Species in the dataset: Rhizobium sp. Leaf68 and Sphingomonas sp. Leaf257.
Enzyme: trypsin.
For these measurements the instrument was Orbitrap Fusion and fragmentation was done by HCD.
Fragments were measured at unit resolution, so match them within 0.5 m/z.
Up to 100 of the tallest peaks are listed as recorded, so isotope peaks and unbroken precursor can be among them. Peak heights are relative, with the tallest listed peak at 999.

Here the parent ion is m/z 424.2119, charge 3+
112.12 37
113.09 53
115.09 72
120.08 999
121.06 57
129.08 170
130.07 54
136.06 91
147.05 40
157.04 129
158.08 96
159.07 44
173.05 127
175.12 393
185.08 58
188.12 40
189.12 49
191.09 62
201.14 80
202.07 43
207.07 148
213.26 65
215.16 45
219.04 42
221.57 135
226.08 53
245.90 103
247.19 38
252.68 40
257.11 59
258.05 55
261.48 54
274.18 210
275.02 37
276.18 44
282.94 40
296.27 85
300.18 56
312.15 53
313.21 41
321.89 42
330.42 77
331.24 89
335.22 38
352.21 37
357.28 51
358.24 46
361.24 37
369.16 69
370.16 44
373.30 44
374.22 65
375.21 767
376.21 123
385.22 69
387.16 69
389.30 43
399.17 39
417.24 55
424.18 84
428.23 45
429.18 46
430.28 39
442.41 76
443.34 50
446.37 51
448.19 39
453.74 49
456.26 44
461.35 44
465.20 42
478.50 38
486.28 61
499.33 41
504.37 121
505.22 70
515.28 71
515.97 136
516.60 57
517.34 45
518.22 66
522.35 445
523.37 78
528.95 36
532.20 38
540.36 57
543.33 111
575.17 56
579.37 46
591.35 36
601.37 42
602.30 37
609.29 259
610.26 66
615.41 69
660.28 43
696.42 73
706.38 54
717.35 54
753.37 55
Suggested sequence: SNKGMGSSFTVR
P(correct): 99%
Formula: C52H87N17O18S; Calculated mass: 1269.6136 Da; Precursor mass error: +0.2 ppm; Share of listed intensity explained: 43%; Protein match: Large ribosomal subunit protein bL19 (rplS, A0A147J6A2); Location: 55-66; Measured neutral mass: 1269.614 Da; Residues whose order the peaks leave open: S1-G4
Annotation:
175.12 → y1
274.18 → y2
375.21 → y3
522.35 → y4
609.29 → y5
696.42 → y6
753.37 → y7
387.16 → b4
518.22 → b5
575.17 → b6
504.37 → y4-H2O
120.08 → imm F
376.21 → y3 iso1
523.37 → y4 iso1
610.26 → y5 iso1